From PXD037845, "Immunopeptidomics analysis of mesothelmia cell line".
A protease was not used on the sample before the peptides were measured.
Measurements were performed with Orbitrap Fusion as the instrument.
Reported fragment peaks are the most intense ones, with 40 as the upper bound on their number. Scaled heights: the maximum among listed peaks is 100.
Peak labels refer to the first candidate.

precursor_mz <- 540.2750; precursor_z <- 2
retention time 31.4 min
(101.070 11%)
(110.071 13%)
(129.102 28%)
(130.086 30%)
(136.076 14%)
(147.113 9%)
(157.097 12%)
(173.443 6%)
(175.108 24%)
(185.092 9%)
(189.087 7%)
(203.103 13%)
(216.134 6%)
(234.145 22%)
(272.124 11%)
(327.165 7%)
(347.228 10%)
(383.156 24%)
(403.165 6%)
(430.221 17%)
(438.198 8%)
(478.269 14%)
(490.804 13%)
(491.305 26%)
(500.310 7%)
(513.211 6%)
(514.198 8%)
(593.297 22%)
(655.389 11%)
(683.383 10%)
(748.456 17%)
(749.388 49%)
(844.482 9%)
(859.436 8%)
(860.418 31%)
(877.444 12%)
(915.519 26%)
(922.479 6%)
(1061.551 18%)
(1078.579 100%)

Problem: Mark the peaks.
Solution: y7 at 749.388, y8-NH3 at 860.418, y1-NH3 at 130.086, y1-H2O at 129.102, a2 at 175.108, y2 at 234.145, y5 at 593.297, y8-H2O^2+ at 430.221, y4 at 478.269, b2 at 203.103, internal GV at 157.097, y8 at 877.444, immonium Q at 101.070, internal GVD at 272.124, y3 at 347.228, b2-H2O at 185.092, y1 at 147.113, y8-H2O at 859.436, internal GVDM at 403.165, y2-H2O at 216.134

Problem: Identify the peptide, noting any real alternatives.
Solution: TTQGVDMISK - 99%

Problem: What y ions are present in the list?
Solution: y1, y2, y3, y4, y5, y7 and y8.